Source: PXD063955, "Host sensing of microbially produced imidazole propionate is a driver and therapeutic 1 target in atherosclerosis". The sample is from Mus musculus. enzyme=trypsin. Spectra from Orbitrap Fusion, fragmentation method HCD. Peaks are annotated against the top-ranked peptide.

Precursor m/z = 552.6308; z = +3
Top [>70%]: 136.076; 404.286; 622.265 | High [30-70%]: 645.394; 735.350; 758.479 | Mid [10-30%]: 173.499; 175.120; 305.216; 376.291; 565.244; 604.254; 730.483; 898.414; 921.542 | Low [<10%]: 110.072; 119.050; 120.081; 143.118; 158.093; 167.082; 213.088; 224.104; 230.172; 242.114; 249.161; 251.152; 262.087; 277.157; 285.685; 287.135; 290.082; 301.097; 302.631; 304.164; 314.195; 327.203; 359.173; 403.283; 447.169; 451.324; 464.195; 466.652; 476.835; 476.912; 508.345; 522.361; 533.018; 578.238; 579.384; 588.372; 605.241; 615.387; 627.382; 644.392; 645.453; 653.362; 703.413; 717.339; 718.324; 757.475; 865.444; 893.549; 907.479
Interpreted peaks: y(5)+ = 622.265, immonium Y = 136.076, b(1)+ = 404.286, b(4)+ = 645.394, b(5)+ = 758.479, y(6)+ = 735.350, y(7)+ = 898.414, y(1)+ = 175.120, a(5)+ = 730.483, b(6)+ = 921.542, a(1)+ = 376.291, y(5)-H2O+ = 604.254, y(4)+ = 565.244, cleaved tag = 305.216, int. LY-CO = 249.161, y(3)-NH3+ = 447.169, b(4)-H2O+ = 627.382, b(3)+ = 588.372, y(3)+ = 464.195, y(5)-NH3+ = 605.241, a(6)+ = 893.549, y(6)-H2O+ = 717.339, int. LY = 277.157, y(5)-H2O++ = 302.631, int. C[Carbamidomethyl]E = 290.082, y(1)-NH3+ = 158.093, int. PSG-H2O = 224.104, int. TC[Carbamidomethyl] = 262.087, y(2)+ = 304.164, y(6)-NH3+ = 718.324, y(2)-NH3+ = 287.135, y(6)-H2O++ = 359.173, int. PSG = 242.114
Proposed peptides:
- [TMTpro]-VPSGLYLGTC[Carbamidomethyl]ER | 99%
PTMs: a TMTpro tag on the N-terminus and carbamidomethylation on C10
Formula: C66[13C]7H119N17[15N]2O22S
Precursor error: +2.0 ppm
Matched intensity: 84%
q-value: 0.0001
Species: Mus musculus
Observed mass: 1654.871 Da
Order not shown by the fragments: P2-S3